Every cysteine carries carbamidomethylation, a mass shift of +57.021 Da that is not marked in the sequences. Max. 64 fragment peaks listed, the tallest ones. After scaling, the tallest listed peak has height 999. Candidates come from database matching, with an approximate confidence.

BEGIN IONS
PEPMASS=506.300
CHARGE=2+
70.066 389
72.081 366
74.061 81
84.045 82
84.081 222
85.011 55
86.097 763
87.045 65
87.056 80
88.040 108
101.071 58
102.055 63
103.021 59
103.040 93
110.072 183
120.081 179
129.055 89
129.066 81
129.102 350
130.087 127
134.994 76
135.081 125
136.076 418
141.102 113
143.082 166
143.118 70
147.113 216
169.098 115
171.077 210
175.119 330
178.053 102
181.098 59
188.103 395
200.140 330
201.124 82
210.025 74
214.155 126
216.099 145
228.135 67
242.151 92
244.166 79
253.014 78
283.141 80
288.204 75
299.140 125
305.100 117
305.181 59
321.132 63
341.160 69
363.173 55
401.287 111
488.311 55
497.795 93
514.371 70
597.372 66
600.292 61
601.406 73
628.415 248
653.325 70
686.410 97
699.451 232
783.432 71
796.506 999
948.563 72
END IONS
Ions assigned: 175.12: y1 +R, 288.20: y2 +L, 401.29: y3 +L, 514.37: y4 +I, 628.42: y5 +N, 699.45: y6 +A, 796.51: y7 +P, 216.10: b2 +NT, 87.06: a1, 188.10: a2, 283.14: int. PAN, 70.07: immonium P, 74.06: immonium T, 86.10: immonium L/I
Interpretation: NTPANILLR
Conf.: confident, 99%
Modifications: none
Elemental formula: C44H78N14O13
Monoisotopic mass: 1010.5873 Da
Explained intensity: 40%
From protein: Methylenetetrahydrofolate reductase 1 (MET12, P46151)
Protein's organism: Saccharomyces cerevisiae
Order taken from the database: N1-T2

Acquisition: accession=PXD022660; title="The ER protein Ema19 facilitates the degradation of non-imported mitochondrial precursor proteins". Species in the dataset: Chlamydomonas reinhardtii and Saccharomyces cerevisiae. Conditions of this sample: material: cell lysate; medium: full medium with 2% glucose; extract: GFP-Trap co-immunoprecipitation, on-bead tryptic digest. The proteins underwent trypsin digestion. Spectra were acquired on Q Exactive HF. Processing: isotope clusters collapsed and converted to charge 1; other peaks left as measured.